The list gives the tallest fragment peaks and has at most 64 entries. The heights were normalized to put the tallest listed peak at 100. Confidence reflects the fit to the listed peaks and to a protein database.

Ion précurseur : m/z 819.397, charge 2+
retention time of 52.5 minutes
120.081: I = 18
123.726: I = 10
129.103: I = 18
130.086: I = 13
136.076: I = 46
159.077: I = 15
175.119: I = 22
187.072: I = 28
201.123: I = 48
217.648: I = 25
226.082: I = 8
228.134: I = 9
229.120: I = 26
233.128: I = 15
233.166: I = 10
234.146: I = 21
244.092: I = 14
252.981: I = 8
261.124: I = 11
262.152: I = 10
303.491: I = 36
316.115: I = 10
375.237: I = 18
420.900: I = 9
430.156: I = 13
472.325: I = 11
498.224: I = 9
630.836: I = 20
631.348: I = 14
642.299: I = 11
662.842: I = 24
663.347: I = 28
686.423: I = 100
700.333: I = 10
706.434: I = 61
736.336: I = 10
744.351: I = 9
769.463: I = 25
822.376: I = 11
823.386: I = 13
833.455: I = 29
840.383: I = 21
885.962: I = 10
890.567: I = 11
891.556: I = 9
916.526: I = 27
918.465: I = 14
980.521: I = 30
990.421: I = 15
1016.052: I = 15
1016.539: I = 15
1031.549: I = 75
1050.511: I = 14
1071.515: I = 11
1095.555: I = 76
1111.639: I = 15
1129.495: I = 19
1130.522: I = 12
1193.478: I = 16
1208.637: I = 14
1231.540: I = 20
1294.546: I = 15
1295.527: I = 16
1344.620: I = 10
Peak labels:
imm F	120.08
a2	159.08
y1	175.12
b2	187.07
y2	262.15
b3	316.12
y3	375.24
b4	430.16
y6	686.42
y7-CH4SO	769.46
y7	833.46
y8-CH4SO	916.53
y8	980.52
y9	1095.56
y10	1208.64
Best candidate: GEENIDFM[Oxidation]PTILSR (confident, 99%)
Modified residues: oxidation on M8
Formula: C70H112N18O25S
Calculated mass: 1636.7767 Da
Matched intensity: 33%
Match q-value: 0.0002
Protein: DNA replication licensing factor Mcm5 (Mcm5, Q9VGW6)
Organism: Drosophila melanogaster
Precursor neutral mass: 1636.779 Da

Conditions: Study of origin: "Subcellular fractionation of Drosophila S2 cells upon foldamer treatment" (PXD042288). The sample derives from Drosophila melanogaster. Cells were separated with a subcellular protein fractionation kit with an adapted MNase step, then digested by iST with SP3. Peptides were run on nanoLC C18 with a 50-min gradient and DDA on a Q Exactive HF or Orbitrap Exploris 480. Recorded for this sample: material: cultured cells; medium: Schneider's Drosophila medium; time: 48 h. Protein cleavage by trypsin. The fragmentation method was HCD, and the measurements were made on Q Exactive HF.